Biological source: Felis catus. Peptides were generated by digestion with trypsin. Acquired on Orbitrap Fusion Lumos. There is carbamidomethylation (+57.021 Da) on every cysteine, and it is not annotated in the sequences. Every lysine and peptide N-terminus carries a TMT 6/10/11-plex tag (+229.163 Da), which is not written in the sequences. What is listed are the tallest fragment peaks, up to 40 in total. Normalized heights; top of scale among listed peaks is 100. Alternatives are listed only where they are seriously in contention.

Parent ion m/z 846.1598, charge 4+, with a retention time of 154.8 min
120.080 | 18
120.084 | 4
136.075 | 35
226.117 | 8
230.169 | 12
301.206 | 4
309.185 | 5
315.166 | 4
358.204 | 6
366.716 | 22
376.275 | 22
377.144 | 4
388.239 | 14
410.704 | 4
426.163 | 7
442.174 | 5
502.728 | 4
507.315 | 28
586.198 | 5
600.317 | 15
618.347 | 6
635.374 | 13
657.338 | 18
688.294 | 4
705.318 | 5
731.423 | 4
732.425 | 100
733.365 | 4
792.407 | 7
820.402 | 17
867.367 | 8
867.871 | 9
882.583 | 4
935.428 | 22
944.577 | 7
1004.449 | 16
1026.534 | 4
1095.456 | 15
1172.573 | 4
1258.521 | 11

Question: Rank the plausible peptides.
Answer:
1. ASPDGYDCYFDNVGGEFSNIVIPQMK - 0.99

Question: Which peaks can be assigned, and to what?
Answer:
120.080 F immonium
136.075 Y immonium
226.117 internal PQ
230.169 tag ion
301.206 b1
315.166 internal SNI
358.204 y4-NH3(2+)
366.716 y4(2+)
376.275 y1
377.144 internal FDN
388.239 b2
426.163 internal YFD
507.315 y2
586.198 internal DCYF
600.317 b4
618.347 y3-NH3
635.374 y3
657.338 b5
732.425 y4
792.407 a6
820.402 b6
935.428 b7
944.577 y6
1095.456 b8
1258.521 b9

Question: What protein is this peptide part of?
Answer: Prostaglandin reductase 1 (PTGR1, A0ABI7WG65), residues 239 to 264.

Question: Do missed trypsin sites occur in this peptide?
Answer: Missed sites: 0.

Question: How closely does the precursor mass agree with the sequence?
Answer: The theoretical value, m/z 846.1598, yields a relative error of +0.1 ppm.